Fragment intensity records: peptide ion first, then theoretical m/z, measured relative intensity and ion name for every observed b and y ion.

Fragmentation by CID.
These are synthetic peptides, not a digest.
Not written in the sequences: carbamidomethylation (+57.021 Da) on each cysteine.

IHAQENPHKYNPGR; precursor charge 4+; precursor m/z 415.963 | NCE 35
126.079 1 b2^2
165.100 128 y3^2
175.119 44 y1
222.122 10 y4^2
225.627 9 b4^2
232.140 91 y2
245.470 5 y6^3
251.150 999 b2
290.148 59 b5^2
291.156 108 y7^3
309.819 3 b8^3
322.187 132 b3
329.193 672 y3
347.169 121 b6^2
352.518 13 b9^3
361.521 306 y9^3
367.701 151 y6^2
404.535 97 y10^3
436.230 572 y7^2
443.236 104 y4
447.222 198 y11^3
450.246 158 b4
477.237 77 b12^3
484.757 995 y8^2
496.244 16 b13^3
528.273 127 b9^2
541.778 167 y9^2
579.289 246 b5
606.299 842 y5
609.804 183 b10^2
666.826 88 b11^2
670.329 57 y11^2
693.331 190 b6
705.847 21 y12^2
715.352 1 b12^2
734.394 98 y6
790.384 3 b7
871.453 4 y7
927.443 3 b8
968.506 5 y8
1055.538 1 b9
1082.549 2 y9

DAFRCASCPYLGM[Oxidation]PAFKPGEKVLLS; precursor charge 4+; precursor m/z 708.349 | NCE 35
219.134 6 y2
280.194 3 y5^2
324.203 9 y9^3
332.218 8 y3
334.140 13 b3
361.158 18 b6^2
373.225 5 y10^3
373.226 5 y7^2
396.904 5 y11^3
404.674 40 b7^2
429.255 11 y12^3
431.286 22 y4
478.267 14 y13^3
484.689 122 b8^2
490.241 31 b4
497.274 12 y14^3
533.216 36 b9^2
534.969 65 y15^3
559.334 20 y10^2
559.381 20 y5
589.323 26 y16^3
594.853 45 y11^2
614.747 153 b10^2
643.379 157 y12^2
650.271 71 b5
663.632 48 b17^3
671.289 344 b11^2
675.018 209 y18^3
688.424 45 y6
695.983 74 b18^3
699.800 101 b12^2
716.897 21 y13^2
721.309 48 b6
727.708 17 y20^3
745.408 648 y14^2
745.445 648 y7
773.318 73 b13^2
781.051 28 y21^3
800.703 17 b21^3
801.950 297 y15^2
808.341 93 b7
833.085 39 y22^3
842.498 21 y8
857.363 33 b15^2
871.420 21 b23^3
882.108 67 y23^3
883.482 166 y16^2
905.787 23 y24^3
930.897 36 b16^2
932.008 999 y17^2
968.371 249 b8
970.593 56 y9
1012.023 25 y18^2
1043.471 4 b18^2
1055.539 15 y19^2
1065.424 4 b9
1091.058 4 y20^2
1117.662 6 y10
1136.503 3 b20^2
1188.699 4 y11
1200.550 2 b21^2
1228.487 16 b10
1285.751 1 y12
1341.571 3 b11
1358.176 1 y24^2
1363.169 1 b24^2
1545.628 1 b13

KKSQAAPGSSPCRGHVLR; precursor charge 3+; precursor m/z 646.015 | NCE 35
194.139 1 y3^2
257.197 39 b2
272.166 2 b5^2
288.203 1 y2
291.180 5 y5^2
344.229 9 b3
356.211 1 b7^2
369.230 4 y6^2
387.271 4 y3
428.238 7 b9^2
449.245 4 y7^2
471.754 7 b10^2
472.288 7 b4
497.772 15 y8^2
520.280 3 b11^2
524.330 8 y4
541.288 10 y9^2
543.325 22 b5
581.352 15 y5
584.804 18 y10^2
600.296 13 b12^2
613.315 32 y11^2
614.362 77 b6
661.841 212 y12^2
678.346 10 b13^2
697.359 147 y13^2
711.415 5 b7
732.878 170 y14^2
737.453 4 y6
768.436 4 b8
775.386 11 b15^2
796.907 175 y15^2
824.920 27 b16^2
840.423 999 y16^2
855.468 7 b9
881.462 67 b17^2
904.471 155 y17^2
942.500 4 b10
1039.553 1 b11
1081.568 1 y9
1322.675 1 y12

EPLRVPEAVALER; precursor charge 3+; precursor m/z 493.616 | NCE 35
175.119 83 y1
209.126 13 y3^2
227.103 78 b2
244.645 77 y4^2
294.179 312 y5^2
298.182 55 b5^2
304.162 185 y2
329.698 109 y6^2
340.187 17 b3
394.219 42 y7^2
411.229 32 b7^2
417.246 540 y3
442.745 425 y8^2
446.748 32 b8^2
488.283 999 y4
492.280 1 y9^2
570.330 125 y10^2
587.351 224 y5
588.343 79 b11^2
595.356 48 b5
626.872 118 y11^2
652.864 21 b12^2
658.388 181 y6
675.399 128 y12^2
692.409 25 b6
787.431 120 y7
821.452 7 b7
884.484 73 y8
892.489 5 b8
983.552 4 y9

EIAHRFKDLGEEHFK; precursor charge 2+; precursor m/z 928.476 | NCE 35
294.181 14 y2
314.171 17 b3
430.219 59 y7^2
431.240 51 y3
451.230 19 b4
499.264 43 b8^2
560.283 122 y4
607.331 78 b5
625.314 57 y10^2
648.838 17 b11^2
689.325 123 y5
713.360 77 b12^2
746.347 82 y6
754.399 46 b6
771.894 94 y12^2
781.889 999 b13^2
807.413 71 y13^2
855.423 719 b14^2
859.431 799 y7
882.494 323 b7
974.458 191 y8
997.521 901 b8
1110.605 59 b9
1249.621 62 y10
1296.670 116 b11
1405.722 54 y11
1425.712 162 b12
1562.771 24 b13
1613.818 21 y13

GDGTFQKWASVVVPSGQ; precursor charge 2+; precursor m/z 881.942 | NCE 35
291.130 10 y3
331.125 1 b4
388.183 594 y4
478.193 1 b5
487.251 236 y5
496.235 1 b9^2
539.751 1 b10^2
586.320 78 y6
589.285 3 b11^2
606.252 4 b6
638.820 16 b12^2
643.349 3 y12^2
685.388 19 y7
688.354 19 b13^2
716.883 6 y13^2
734.347 14 b7
736.880 11 b14^2
767.407 2 y14^2
772.420 53 y8
780.396 11 b15^2
795.917 5 y15^2
808.907 20 b16^2
843.457 16 y9
853.431 10 y16^2
920.426 24 b8
991.463 72 b9
1029.536 17 y10
1078.495 27 b10
1157.631 18 y11
1177.564 215 b11
1276.632 352 b12
1285.690 5 y12
1375.700 999 b13
1432.758 3 y13
1559.785 1 b15
1616.807 4 b16